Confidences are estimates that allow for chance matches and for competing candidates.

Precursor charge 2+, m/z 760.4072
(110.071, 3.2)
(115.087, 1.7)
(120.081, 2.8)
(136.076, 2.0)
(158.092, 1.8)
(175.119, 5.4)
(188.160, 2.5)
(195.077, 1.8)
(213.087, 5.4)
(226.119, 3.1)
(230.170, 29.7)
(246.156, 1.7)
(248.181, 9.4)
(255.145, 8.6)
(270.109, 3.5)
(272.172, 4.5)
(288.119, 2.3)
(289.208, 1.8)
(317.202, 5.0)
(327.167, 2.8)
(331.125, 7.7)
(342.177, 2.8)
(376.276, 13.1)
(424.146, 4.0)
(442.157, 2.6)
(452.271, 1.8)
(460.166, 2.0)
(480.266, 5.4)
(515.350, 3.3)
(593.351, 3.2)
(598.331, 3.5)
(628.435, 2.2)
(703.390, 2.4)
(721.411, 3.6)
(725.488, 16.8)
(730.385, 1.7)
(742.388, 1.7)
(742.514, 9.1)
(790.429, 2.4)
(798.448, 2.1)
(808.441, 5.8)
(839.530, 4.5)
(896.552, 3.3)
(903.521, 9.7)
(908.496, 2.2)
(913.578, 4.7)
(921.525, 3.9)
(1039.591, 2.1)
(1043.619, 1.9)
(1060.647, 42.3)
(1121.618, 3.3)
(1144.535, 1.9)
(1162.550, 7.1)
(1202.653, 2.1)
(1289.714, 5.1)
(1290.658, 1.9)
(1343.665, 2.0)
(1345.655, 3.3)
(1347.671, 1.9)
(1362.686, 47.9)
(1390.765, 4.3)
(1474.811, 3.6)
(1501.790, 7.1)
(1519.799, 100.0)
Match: (ac)-STGGDFGNPLRK(tmt)
Chance of being right: 0.99
Chemical formula: C63[13C]4H107N18[15N]O21 | Monoisotopic mass: 1518.7993 Da | Error: +0.3 ppm | Bond coverage: 7 of 11 | Protein's organism: Homo sapiens | Neutral mass: 1518.800 Da | Residues the ladder does not order: G4-D5, G7-N8, P9-R11
Fragment ions: 120.081: imm F, 213.087: b2-H2O, 230.170: cleaved tag, 270.109: b3-H2O, 288.119: b3, 331.125: internal TGGD, 376.276: y1, 442.157: b5-H2O, 460.166: b5, 515.350: y2-NH3, 628.435: y3-NH3, 725.488: y4-NH3, 742.514: y4, 839.530: y5-NH3, 896.552: y6-NH3, 913.578: y6, 1043.619: y7-NH3, 1060.647: y7, 1144.535: b11, 1289.714: y10, 1390.765: y11, 1519.799: parent

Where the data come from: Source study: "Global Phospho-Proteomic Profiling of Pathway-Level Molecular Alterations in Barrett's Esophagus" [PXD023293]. The sample originates from Homo sapiens. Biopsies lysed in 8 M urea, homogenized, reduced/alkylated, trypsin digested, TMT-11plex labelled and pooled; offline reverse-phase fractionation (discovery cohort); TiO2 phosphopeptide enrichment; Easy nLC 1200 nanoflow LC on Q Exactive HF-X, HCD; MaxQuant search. Sample conditions: material: esophageal biopsy; multiplexed: Barrett's esophagus, paired adjacent normal and non-Barrett's control biopsies. Protease: trypsin. MS/MS acquired on Q Exactive HF-X. Peaks come from MaxQuant's processed lists, in which most multiply charged fragments are given as 1+.